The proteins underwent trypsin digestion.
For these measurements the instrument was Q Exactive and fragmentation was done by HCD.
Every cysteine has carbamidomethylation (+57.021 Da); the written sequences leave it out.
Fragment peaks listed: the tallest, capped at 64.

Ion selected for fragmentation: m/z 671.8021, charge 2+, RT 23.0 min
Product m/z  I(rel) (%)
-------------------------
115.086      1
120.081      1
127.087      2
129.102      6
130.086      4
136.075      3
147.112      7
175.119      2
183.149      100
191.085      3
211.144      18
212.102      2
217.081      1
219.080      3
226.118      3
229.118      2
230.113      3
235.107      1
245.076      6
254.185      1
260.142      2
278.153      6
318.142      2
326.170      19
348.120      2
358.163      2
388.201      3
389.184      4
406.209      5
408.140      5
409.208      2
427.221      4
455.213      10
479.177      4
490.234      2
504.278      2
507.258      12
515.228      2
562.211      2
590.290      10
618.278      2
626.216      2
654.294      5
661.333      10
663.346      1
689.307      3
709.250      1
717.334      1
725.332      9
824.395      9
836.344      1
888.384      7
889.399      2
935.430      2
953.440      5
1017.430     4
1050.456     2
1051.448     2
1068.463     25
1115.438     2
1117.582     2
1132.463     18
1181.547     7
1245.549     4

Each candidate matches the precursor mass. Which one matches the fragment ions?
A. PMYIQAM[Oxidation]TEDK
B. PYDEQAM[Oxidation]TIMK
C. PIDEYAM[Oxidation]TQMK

Candidate C. Number of matched b and y ions: 2 for A, 3 for B and 16 for C.

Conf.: 0.99
Peak labels: 147.112 [y1], 278.153 [y2], 406.209 [y3], 507.258 [y4], 654.294 [y5], 725.332 [y6], 888.384 [y7], 1017.430 [y8], 1132.463 [y9], 1245.549 [y10], 211.144 [b2], 326.170 [b3], 455.213 [b4], 618.278 [b5], 689.307 [b6], 836.344 [b7], 129.102 [y1-H2O], 130.086 [y1-NH3], 260.142 [y2-H2O], 388.201 [y3-H2O], 389.184 [y3-NH3], 490.234 [y4-NH3], 661.333 [y6-CH4SO], 824.395 [y7-CH4SO], 953.440 [y8-CH4SO], 1068.463 [y9-CH4SO], 1115.438 [y9-NH3], 1181.547 [y10-CH4SO], 183.149 [a2], 427.221 [a4], 191.085 [internal-AM[Oxidation]-CO], 212.102 [internal-TQ-H2O], 217.081 [internal-DE-CO], 219.080 [internal-AM[Oxidation]], 229.118 [internal-ID], 230.113 [internal-TQ], 235.107 [internal-YA], 245.076 [internal-DE], 408.140 [internal-DEY], 479.177 [internal-DEYA], 136.075 [immonium Y]